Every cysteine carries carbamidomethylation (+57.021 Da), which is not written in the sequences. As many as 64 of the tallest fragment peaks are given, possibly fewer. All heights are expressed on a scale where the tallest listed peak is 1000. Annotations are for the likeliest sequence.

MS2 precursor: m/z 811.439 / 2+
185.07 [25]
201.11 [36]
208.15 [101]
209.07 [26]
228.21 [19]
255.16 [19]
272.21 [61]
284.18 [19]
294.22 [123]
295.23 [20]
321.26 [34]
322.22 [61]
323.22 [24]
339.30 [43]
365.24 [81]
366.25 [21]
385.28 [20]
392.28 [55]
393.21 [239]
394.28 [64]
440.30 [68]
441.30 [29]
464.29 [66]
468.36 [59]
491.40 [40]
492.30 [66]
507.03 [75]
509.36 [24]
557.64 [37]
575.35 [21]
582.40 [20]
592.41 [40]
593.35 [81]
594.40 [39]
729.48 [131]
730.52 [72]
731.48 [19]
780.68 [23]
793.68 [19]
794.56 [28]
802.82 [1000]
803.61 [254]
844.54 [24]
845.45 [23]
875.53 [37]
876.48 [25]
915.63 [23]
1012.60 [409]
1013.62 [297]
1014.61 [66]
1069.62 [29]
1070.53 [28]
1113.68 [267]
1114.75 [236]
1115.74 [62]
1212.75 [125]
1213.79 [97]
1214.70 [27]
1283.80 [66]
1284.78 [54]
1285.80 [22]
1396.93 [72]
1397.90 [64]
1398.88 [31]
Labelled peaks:
y_2 +PR: 272.21
y_4 +PV: 468.36
y_5 +N: 582.40
y_6 +F: 729.48
y_7 +D: 844.54
y_8 +A: 915.63
y_9 +P: 1012.60
y_9^2: 507.03
y_10 +T: 1113.68
y_11 +V: 1212.75
y_12 +A: 1283.80
y_13 +L: 1396.93
b_3 +QPL: 339.30
b_5 +AV: 509.36
b_2-H2O: 208.15
b_3-H2O: 321.26
b_3-NH3: 322.22
b_4-H2O: 392.28
b_4-NH3: 393.21
b_5-H2O: 491.40
b_5-NH3: 492.30
b_6-H2O: 592.41
b_6-NH3: 593.35
b_9-H2O: 875.53
precursor-H2O^2: 802.82
b_4-NH3 M+1: 394.28
b_6-NH3 M+1: 594.40
y_6 M+1: 730.52
y_9 M+1: 1013.62
y_10 M+1: 1114.75
y_11 M+1: 1213.79
y_12 M+1: 1284.78
y_13 M+1: 1397.90
Putative IDs:
1. QPLAVTPADFNPVPR, very strong
Modified residues: none
Theoretical neutral mass: 1620.8624 Da
Cleavages seen: 11 of 14
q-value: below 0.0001
Protein match: Uncharacterized protein (TGME49_320030, A0A125YRH1)
Measured neutral mass: 1620.863 Da
Stretches of unproven order: Q1-P2, P12-V13, P14-R15

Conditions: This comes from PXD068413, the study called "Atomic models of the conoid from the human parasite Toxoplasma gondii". Sample source (organism): Toxoplasma gondii. Enzyme: trypsin. Instrument = Orbitrap Eclipse. Low-resolution MS/MS; allow 0.5 m/z on fragment masses.